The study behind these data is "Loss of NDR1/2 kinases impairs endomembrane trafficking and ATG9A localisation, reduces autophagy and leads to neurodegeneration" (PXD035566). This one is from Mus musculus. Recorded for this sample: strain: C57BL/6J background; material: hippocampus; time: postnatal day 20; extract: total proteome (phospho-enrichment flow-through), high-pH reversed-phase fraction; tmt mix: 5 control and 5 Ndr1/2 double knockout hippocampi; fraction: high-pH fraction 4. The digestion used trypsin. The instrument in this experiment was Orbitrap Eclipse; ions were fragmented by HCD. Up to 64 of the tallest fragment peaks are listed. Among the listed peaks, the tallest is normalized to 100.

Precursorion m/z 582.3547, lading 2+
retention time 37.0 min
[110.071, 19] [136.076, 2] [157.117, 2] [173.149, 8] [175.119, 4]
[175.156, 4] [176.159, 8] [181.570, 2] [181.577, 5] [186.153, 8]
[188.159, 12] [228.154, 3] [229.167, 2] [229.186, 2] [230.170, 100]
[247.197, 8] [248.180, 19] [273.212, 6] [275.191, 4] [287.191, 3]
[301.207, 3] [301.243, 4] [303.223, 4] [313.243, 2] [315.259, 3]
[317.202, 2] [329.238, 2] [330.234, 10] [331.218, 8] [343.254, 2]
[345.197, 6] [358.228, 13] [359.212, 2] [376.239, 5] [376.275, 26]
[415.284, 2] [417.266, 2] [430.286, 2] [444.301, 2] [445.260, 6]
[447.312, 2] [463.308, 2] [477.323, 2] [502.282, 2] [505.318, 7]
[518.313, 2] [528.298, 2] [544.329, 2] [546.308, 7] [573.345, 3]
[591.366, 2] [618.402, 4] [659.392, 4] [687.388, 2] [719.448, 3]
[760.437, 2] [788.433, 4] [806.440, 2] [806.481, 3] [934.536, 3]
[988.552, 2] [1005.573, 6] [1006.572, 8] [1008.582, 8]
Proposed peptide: (tmt)-GATSIEK(tmt)
Conf.: 80%
Other contenders: (tmt)-GASTIEK(tmt) [15%]
What each peak is, assuming the first:
mz,ion
376.275,y1+
505.318,y2+
618.402,y3+
806.481,y5+
287.191,b1+
358.228,b2+
546.308,b4+
659.392,b5+
788.433,b6+
528.298,b4-H2O+
330.234,a2+
518.313,a4+
760.437,a6+
573.345,precursor-H2O++
230.170,whole tag